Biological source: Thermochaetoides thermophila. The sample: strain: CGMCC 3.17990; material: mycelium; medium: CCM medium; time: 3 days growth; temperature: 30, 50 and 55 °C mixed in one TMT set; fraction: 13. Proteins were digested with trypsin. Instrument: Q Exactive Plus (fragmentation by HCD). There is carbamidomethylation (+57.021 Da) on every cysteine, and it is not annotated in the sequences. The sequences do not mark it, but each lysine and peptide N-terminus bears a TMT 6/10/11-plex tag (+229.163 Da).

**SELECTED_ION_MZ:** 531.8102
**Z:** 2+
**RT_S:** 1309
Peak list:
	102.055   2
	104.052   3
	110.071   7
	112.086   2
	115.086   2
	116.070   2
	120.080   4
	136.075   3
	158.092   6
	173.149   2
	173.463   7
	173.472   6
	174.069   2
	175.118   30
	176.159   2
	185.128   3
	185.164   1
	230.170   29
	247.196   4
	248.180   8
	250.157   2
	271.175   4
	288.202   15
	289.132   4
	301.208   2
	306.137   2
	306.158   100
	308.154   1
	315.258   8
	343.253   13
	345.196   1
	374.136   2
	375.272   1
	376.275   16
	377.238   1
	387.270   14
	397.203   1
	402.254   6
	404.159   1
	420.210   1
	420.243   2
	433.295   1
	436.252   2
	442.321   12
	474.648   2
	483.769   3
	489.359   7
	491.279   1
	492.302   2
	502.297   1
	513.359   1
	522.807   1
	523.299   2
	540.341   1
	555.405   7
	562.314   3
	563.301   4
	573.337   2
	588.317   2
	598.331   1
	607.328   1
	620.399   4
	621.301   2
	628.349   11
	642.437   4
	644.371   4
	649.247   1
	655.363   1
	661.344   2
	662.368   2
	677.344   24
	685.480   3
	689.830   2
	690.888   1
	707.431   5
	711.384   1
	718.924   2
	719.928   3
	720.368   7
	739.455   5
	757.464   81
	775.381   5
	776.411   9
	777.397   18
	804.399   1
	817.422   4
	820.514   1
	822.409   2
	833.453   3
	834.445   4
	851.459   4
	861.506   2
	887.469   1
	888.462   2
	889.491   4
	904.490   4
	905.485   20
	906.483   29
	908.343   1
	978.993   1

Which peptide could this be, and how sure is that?
IVLSDMR (almost certain, 98%)

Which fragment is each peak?
| m/z | ion |
|---|---|
| 175.12 | y1 +R |
| 306.16 | y2 +M |
| 621.30 | y5 +LSD |
| 720.37 | y6 +V |
| 343.25 | b1 +I |
| 442.32 | b2 +V |
| 555.41 | b3 +L |
| 642.44 | b4 +S |
| 757.46 | b5 +D |
| 158.09 | y1-NH3 |
| 289.13 | y2-NH3 |
| 404.16 | y3-NH3 |
| 739.46 | b5-H2O |
| 315.26 | a1 |
| 522.81 | precursor-H2O^2 |
| 523.30 | precursor-NH3^2 |
| 104.05 | imm. M |
| 112.09 | imm. R-NH3 |
| 230.17 | tag ion |

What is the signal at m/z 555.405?
The ion observed at m/z 555.405 is b3. It represents the first 3 residues (IVL), charge 1+.